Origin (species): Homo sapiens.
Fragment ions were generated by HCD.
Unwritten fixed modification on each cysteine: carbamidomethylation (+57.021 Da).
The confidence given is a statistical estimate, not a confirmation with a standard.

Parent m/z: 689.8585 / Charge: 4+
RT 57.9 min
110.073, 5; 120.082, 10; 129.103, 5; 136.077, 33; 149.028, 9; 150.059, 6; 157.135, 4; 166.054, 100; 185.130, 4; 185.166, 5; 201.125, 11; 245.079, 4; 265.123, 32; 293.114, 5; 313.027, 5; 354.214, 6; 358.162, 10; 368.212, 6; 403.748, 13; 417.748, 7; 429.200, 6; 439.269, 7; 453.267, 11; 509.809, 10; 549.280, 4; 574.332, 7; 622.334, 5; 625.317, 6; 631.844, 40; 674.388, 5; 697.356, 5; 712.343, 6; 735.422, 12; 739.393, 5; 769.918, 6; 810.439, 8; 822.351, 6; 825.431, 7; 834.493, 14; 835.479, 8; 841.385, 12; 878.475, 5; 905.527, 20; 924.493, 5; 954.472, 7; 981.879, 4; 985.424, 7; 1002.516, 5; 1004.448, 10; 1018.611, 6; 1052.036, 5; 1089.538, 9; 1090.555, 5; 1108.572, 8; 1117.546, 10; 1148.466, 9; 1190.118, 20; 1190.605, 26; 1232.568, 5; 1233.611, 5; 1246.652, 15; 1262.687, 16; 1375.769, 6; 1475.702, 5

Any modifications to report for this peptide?
Yes, the following: oxidation on M23.

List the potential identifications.
#1 IKHENIVALEDIYESPNHLYLVM[Oxidation] 99%

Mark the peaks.
immonium H at 110.073, immonium Y at 136.077, int(AL-CO) at 157.135, y1 at 166.054, int(AL) at 185.130, y2-CH4SO at 201.125, int(ED) at 245.079, y2 at 265.123, int(YE) at 293.114, int(LED) at 358.162, b6 2+ at 368.212, b7 2+ at 417.748, int(ALED) at 429.200, b8 2+ at 453.267, b9 2+ at 509.809, b10 2+ at 574.332, b5 at 622.334, int(PNHLY) at 625.317, b11 2+ at 631.844, b6 at 735.422, b19 3+ at 739.393, b13 2+ at 769.918, b14-H2O 2+ at 825.431, b7 at 834.493, b8 at 905.527, y8 at 1002.516, b9 at 1018.611, b18 2+ at 1052.036, y9 at 1089.538, b19 2+ at 1108.572, b20 2+ at 1190.118, b21 2+ at 1246.652, b11 at 1262.687, b12 at 1375.769